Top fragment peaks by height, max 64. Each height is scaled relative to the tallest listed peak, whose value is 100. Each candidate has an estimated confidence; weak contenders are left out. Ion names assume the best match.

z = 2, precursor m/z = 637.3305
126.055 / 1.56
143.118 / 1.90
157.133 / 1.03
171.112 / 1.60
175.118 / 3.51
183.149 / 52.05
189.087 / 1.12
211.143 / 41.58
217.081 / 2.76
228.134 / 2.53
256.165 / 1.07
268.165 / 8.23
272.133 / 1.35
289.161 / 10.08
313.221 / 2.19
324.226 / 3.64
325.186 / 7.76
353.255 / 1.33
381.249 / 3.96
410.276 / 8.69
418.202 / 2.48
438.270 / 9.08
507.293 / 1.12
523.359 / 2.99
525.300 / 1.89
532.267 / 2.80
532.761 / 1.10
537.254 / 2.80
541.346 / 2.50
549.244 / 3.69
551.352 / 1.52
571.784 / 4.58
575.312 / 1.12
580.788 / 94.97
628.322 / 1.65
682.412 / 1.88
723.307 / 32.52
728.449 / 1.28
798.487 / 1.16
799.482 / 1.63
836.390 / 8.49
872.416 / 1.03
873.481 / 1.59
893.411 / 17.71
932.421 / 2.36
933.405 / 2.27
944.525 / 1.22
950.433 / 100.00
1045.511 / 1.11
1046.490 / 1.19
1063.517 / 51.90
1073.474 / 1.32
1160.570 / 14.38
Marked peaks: 175.118 (y1 +R), 289.161 (y2 +N), 418.202 (y3 +E), 549.244 (y4 +M), 723.307 (y6 +SS), 836.390 (y7 +L), 893.411 (y8 +G), 950.433 (y9 +G), 1063.517 (y10 +L), 532.267 (y10++), 1160.570 (y11 +P), 580.788 (y11++), 211.143 (b2 +IP), 324.226 (b3 +L), 381.249 (b4 +G), 438.270 (b5 +G), 551.352 (b6 +L), 272.133 (y2-NH3), 932.421 (y9-H2O), 933.405 (y9-NH3), 1045.511 (y10-H2O), 1046.490 (y10-NH3), 571.784 (y11-H2O++), 183.149 (a2), 353.255 (a4), 410.276 (a5), 523.359 (a6), 628.322 (precursor-H2O++), 143.118 (int. LG-CO), 171.112 (int. LG), 228.134 (int. LGG), 268.165 (int. PLG), 325.186 (int. PLGG), 525.300 (int. PLGGLS)
Likeliest peptide: IPLGGLSSMENR [very high, 99%]
Mods: none; Monoisotopic mass: 1272.6496 Da; Bond coverage: 10 of 11; Observed mass: 1272.646 Da; Stretches of unproven order: none

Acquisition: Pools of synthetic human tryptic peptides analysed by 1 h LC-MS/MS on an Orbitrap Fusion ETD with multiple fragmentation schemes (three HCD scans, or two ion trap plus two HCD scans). The data were collected using HCD fragmentation. Origin: chemical peptide synthesis.